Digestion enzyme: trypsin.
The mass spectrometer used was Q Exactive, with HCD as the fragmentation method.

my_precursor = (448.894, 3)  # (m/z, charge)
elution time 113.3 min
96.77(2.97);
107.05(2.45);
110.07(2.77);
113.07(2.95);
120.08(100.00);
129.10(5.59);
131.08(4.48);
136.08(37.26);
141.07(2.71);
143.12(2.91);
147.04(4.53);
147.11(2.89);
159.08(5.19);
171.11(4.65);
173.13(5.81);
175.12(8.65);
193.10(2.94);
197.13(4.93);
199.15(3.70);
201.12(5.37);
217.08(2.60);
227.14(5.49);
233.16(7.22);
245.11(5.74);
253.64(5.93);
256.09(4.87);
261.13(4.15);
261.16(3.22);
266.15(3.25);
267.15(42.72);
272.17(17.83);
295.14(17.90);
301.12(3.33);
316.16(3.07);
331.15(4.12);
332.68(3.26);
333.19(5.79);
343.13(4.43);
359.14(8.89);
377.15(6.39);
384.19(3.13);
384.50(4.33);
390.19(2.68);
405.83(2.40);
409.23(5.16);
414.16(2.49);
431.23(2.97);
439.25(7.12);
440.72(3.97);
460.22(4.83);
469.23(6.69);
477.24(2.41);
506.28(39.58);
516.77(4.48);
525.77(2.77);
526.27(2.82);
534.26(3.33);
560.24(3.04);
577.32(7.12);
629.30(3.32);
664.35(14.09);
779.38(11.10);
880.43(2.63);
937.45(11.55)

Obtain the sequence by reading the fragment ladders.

The precursor, m/z 448.894 with charge state 3+, has neutral mass 1343.660 Da.

y ladder, read from the C-terminal end, beginning with water plus a proton (19.018):
y1 175.12: +156.10 = R
y2 272.17: +97.05 = P
y3 409.23: +137.06 = H
y4 506.28: +97.05 = P
y5 577.32: +71.04 = A
y6 664.35: +87.03 = S
y7 779.38: +115.03 = D
y8 880.43: +101.05 = T
y9 937.45: +57.02 = G
What remains between the final y ion and the whole peptide (MH+)? 407.22 = residues not identified by this step

From these steps alone: [407.22 Da]GTDSAPHPR.

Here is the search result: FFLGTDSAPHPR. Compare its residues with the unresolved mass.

407.22: FFL, 407.221 by calculation
Total: 1343.662 Da calculated, 1343.660 Da from the precursor.

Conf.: confident
Peak annotations: 110.07: immonium H, 120.08: immonium F, 131.08: internal-GT-CO, 141.07: internal-GT-H2O, 143.12: internal-LG-CO, 159.08: internal-GT, 171.11: internal-LG, 175.12: y1, 217.08: internal-TD, 233.16: internal-FL-CO, 253.64: y4++, 261.16: internal-FL, 267.15: a2, 272.17: y2, 295.14: b2, 332.68: y6++, 390.19: y7++, 409.23: y3, 440.72: y8++, 460.22: y9-H2O++, 469.23: y9++, 506.28: y4, 516.77: y10-H2O++, 525.77: y10++, 526.27: y10++ isotope, 577.32: y5, 664.35: y6, 779.38: y7, 880.43: y8, 937.45: y9